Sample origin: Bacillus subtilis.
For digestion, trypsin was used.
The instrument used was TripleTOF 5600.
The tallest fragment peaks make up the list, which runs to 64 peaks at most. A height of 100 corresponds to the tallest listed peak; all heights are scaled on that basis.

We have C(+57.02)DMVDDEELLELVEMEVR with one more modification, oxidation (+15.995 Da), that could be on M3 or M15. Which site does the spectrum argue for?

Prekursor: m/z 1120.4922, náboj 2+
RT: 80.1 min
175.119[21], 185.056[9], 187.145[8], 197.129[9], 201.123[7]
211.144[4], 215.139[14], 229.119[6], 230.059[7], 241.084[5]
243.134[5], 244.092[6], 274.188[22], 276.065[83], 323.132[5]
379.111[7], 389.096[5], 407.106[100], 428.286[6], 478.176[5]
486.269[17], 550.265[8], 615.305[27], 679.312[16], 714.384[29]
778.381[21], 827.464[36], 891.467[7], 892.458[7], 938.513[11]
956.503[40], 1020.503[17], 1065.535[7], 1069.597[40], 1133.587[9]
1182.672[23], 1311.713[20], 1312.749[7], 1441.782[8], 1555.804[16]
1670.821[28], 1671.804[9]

M15 accounts for b3 at 407.106, y6 at 778.381 and y8 at 1020.503, which M3 cannot do. So it is M15: C(+57.02)DMVDDEELLELVEM(+15.99)EVR.

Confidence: high, 99%
Matched peaks:
175.119: y1
201.123: int. VE-CO
215.139: int. EL-CO
229.119: int. VE
243.134: int. EL
274.188: y2
276.065: b2
379.111: a3
389.096: b3-H2O
407.106: b3
486.269: y4-CH4SO
550.265: y4
679.312: y5
714.384: y6-CH4SO
778.381: y6
827.464: y7-CH4SO
891.467: y7
956.503: y8-CH4SO
1020.503: y8
1069.597: y9-CH4SO
1133.587: y9
1182.672: y10-CH4SO
1311.713: y11-CH4SO
1670.821: y14-CH4SO